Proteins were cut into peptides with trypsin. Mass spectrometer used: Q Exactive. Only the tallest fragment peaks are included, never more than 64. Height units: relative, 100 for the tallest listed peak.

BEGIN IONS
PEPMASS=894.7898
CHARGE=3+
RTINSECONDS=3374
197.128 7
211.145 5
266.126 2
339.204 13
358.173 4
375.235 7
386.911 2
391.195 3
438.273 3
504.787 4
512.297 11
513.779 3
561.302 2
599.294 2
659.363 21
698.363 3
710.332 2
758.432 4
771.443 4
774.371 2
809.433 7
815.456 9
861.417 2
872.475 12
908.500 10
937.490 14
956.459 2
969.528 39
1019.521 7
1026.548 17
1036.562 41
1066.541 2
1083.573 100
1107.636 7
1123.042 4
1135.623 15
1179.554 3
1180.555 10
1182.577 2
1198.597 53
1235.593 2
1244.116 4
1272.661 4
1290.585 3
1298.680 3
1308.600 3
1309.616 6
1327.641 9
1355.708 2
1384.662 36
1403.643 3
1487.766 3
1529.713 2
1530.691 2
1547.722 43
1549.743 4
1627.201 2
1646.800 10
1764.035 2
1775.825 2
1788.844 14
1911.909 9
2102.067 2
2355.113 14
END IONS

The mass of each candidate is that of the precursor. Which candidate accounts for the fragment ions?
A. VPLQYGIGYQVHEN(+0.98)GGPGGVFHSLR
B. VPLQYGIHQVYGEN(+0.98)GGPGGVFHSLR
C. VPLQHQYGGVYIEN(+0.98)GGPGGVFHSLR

B, sequence VPLQYGIHQVYGEN(+0.98)GGPGGVFHSLR. Matched b and y ion counts: 19 for A, 27 for B and 16 for C.

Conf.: firm
Fragment assignments: 375.235 [y(3)]; 512.297 [y(4)]; 659.363 [y(5)]; 758.432 [y(6)]; 815.456 [y(7)]; 872.475 [y(8)]; 969.528 [y(9)]; 1026.548 [y(10)]; 513.779 [y(10)++]; 1083.573 [y(11)]; 1198.597 [y(12)]; 1327.641 [y(13)]; 1384.662 [y(14)]; 1547.722 [y(15)]; 774.371 [y(15)++]; 1646.800 [y(16)]; 1911.909 [y(18)]; 956.459 [y(18)++]; 1123.042 [y(21)++]; 197.128 [b(2)]; 438.273 [b(4)]; 771.443 [b(7)]; 908.500 [b(8)]; 1036.562 [b(9)]; 1135.623 [b(10)]; 1298.680 [b(11)]; 1355.708 [b(12)]; 1066.541 [y(11)-NH3]; 1309.616 [y(13)-H2O]; 1529.713 [y(15)-H2O]; 1530.691 [y(15)-NH3]; 2355.113 [y(22)-H2O]; 1019.521 [b(9)-NH3]; 1107.636 [a(10)]; 211.145 [int(PL)]; 266.126 [int(HQ)]; 339.204 [int(PLQ)]; 391.195 [int(QVY)]